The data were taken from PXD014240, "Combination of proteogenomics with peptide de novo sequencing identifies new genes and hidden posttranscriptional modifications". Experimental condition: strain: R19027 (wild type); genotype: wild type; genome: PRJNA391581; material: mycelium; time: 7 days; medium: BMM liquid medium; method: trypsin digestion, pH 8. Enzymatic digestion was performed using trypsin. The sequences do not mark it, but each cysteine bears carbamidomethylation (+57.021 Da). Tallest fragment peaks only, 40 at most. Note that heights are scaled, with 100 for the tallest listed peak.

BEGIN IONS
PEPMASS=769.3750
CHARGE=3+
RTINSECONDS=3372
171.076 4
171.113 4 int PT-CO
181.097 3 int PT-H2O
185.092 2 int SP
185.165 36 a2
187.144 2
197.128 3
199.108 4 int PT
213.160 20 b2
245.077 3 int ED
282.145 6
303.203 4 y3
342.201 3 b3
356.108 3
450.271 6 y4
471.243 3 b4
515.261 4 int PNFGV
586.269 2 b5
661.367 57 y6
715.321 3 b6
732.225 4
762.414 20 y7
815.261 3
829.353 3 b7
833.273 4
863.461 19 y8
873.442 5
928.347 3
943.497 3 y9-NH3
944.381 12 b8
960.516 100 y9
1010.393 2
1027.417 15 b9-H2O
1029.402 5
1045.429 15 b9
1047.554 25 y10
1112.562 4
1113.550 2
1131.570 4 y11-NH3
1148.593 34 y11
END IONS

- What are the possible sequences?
  - LVEEDENDTITSPTTPNFGVK | 99%

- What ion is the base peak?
  The peak at m/z 960.516 belongs to y9, i.e. the last 9 residues (PTTPNFGVK), charge 1+.

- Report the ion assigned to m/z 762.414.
  m/z 762.414 is labelled y7, which refers to the last 7 residues (TPNFGVK), charge 1+.

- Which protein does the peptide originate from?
  cAMP-dependent protein kinase regulatory subunit (SMACR_03233, A0A8S9A2G6), residues 30 to 50.

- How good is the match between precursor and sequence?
  Expected m/z 769.3727; deviation +3.0 ppm.